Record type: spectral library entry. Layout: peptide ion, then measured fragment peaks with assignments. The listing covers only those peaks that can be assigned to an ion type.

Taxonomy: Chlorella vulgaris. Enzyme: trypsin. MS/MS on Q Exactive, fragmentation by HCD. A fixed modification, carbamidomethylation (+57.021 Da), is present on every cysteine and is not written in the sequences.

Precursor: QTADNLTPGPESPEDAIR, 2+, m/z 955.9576
101.071	0.02 [a(1)]
175.119	0.05 [y(1)]
185.092	0.02 [int(SP)]
212.103	0.04 [b(2)-H2O]
213.087	0.02 [b(2)-NH3]
230.077	0.03 [int(DN)]
230.113	0.06 [b(2)]
283.141	0.03 [b(3)-H2O]
301.115	0.05 [int(ADN)]
343.163	0.02 [int(DNL)]
359.239	0.16 [y(3)]
398.166	0.04 [b(4)-H2O]
399.147	0.04 [b(4)-NH3]
416.175	0.03 [b(4)]
474.267	0.03 [y(4)]
512.209	0.03 [b(5)-H2O]
513.193	0.08 [b(5)-NH3]
530.219	0.02 [b(5)]
584.285	0.05 [y(11)++]
615.310	0.02 [a(6)]
625.293	0.04 [b(6)-H2O]
626.279	0.14 [b(6)-NH3]
643.304	0.02 [b(6)]
700.361	0.08 [y(6)]
726.340	0.05 [b(7)-H2O]
727.329	0.08 [b(7)-NH3]
744.352	0.04 [b(7)]
787.392	0.09 [y(7)]
946.952	0.05 [parent-H2O++]
947.453	0.06 [parent-H2O++ isotope]
1013.488	0.06 [y(9)]
1070.507	0.09 [y(10)]
1149.554	0.02 [y(11)-H2O]
1150.538	0.03 [y(11)-NH3]
1167.562	1.00 [y(11)]
1268.610	0.17 [y(12)]
1381.704	0.03 [y(13)]
1495.743	0.02 [y(14)]
1610.775	0.02 [y(15)]
Confidence: near certain

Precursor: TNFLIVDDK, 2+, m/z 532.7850
120.081	0.51 [immonium F]
129.102	0.38 [y(1)-H2O]
130.086	0.15 [y(1)-NH3]
147.113	0.30 [y(1)]
185.164	0.10 [int(IV-CO)]
188.103	0.13 [a(2)]
198.088	0.08 [b(2)-H2O]
199.071	0.15 [b(2)-NH3]
199.180	0.08 [int(LI-CO)]
213.160	0.08 [int(IV)]
216.098	1.00 [b(2)]
227.175	0.10 [int(LI)]
233.165	0.14 [int(FL-CO)]
244.128	0.06 [y(2)-H2O]
261.159	0.22 [int(FL)]
262.140	0.63 [y(2)]
328.188	0.06 [int(IVD)]
345.156	0.05 [b(3)-H2O]
346.139	0.09 [b(3)-NH3]
359.156	0.06 [y(3)-H2O]
363.165	0.24 [b(3)]
374.243	0.09 [int(FLI)]
375.201	0.05 [int(NFL)]
377.166	0.47 [y(3)]
443.211	0.07 [int(IVDD)]
459.227	0.05 [b(4)-NH3]
476.235	0.54 [y(4)]
589.319	0.58 [y(5)]
702.402	0.33 [y(6)]
849.470	0.33 [y(7)]
Confidence: near certain

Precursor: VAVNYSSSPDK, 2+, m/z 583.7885
129.102	0.24 [y(1)-H2O]
130.086	0.10 [y(1)-NH3]
136.076	0.24 [immonium Y]
143.118	0.82 [a(2)]
147.113	0.20 [y(1)]
171.113	1.00 [b(2)]
186.123	0.07 [int(VN-CO)]
213.086	0.08 [int(PD)]
214.118	0.40 [int(VN)]
250.119	0.09 [int(NY-CO)]
262.139	0.10 [y(2)]
270.181	0.08 [b(3)]
278.113	0.10 [int(NY)]
285.155	0.14 [int(AVN)]
341.181	0.11 [y(3)-H2O]
359.192	0.54 [y(3)]
377.182	0.07 [int(VNY)]
446.224	0.16 [y(4)]
533.256	0.18 [y(5)]
575.278	0.05 [parent-NH3++]
620.287	0.45 [y(6)]
783.349	0.36 [y(7)]
880.362	0.10 [y(8)-NH3]
897.392	0.58 [y(8)]
979.436	0.10 [y(9)-NH3]
996.455	0.31 [y(9)]
1067.493	0.18 [y(10)]
Confidence: near certain

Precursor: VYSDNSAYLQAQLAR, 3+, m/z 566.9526
101.071	0.14 [immonium Q]
136.076	1.00 [immonium Y]
158.092	0.05 [y(1)-NH3]
175.119	0.24 [y(1)]
184.072	0.05 [int(NS-H2O)]
200.103	0.08 [int(QA)]
202.082	0.04 [int(NS)]
229.130	0.04 [y(2)-NH3]
235.144	0.22 [a(2)]
242.150	0.07 [int(LQ)]
246.156	0.12 [y(2)]
263.139	0.06 [b(2)]
273.119	0.05 [int(NSA)]
299.098	0.03 [int(SDN-H2O)]
313.186	0.04 [int(LQA)]
317.108	0.04 [int(SDN)]
342.213	0.03 [y(3)-NH3]
359.240	0.12 [y(3)]
470.272	0.05 [y(4)-NH3]
487.298	0.19 [y(4)]
558.335	0.50 [y(5)]
669.368	0.13 [y(6)-NH3]
686.394	0.51 [y(6)]
719.298	0.04 [b(7)-H2O]
720.287	0.05 [b(7)-NH3]
737.308	0.06 [b(7)]
799.477	0.21 [y(7)]
883.348	0.04 [b(8)-NH3]
962.542	0.15 [y(8)]
1033.578	0.04 [y(9)]
Confidence: near certain